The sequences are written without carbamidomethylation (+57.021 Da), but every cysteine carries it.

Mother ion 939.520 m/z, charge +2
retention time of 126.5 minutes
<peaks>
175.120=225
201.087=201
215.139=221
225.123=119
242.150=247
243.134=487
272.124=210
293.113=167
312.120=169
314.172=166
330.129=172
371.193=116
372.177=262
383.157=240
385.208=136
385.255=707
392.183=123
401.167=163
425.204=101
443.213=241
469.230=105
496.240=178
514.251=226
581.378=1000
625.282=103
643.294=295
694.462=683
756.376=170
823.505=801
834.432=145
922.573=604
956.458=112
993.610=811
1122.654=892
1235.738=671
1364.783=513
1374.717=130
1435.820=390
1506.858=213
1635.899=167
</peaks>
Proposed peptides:
#1 LQ[Deamidated]EAAELEAVELPVPIR	secure
Elemental formula: C84H140N20O28
Calculated monoisotopic mass: 1877.0146 Da
Intensity explained: 90%
Cleavages seen: 13 of 16
Protein: Band 3 anion transport protein (SLC4A1, P02730)
Residues whose order the peaks leave open: L1-Q2, P13-V14, P15-I16
Fragment matches:
y1	175.120
int(EA)	201.087
a2	215.139
b2-H2O	225.123
b2	243.134
int(EAA)	272.124
int(Q[Deamidated]EA-H2O)	312.120
int(AEL)	314.172
int(Q[Deamidated]EA)	330.129
b3	372.177
int(AAEL)	385.208
y3	385.255
int(Q[Deamidated]EAA)	401.167
b4-H2O	425.204
b4	443.213
b5-H2O	496.240
b5	514.251
y5	581.378
b6-H2O	625.282
b6	643.294
y6	694.462
b7	756.376
y7	823.505
y8	922.573
b9	956.458
y9	993.610
y10	1122.654
y11	1235.738
y12	1364.783
y13	1435.820
y14	1506.858
y15	1635.899

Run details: The biological material was derived from Homo sapiens. Proteins were proteolysed with trypsin. The peptide ions were fragmented by HCD.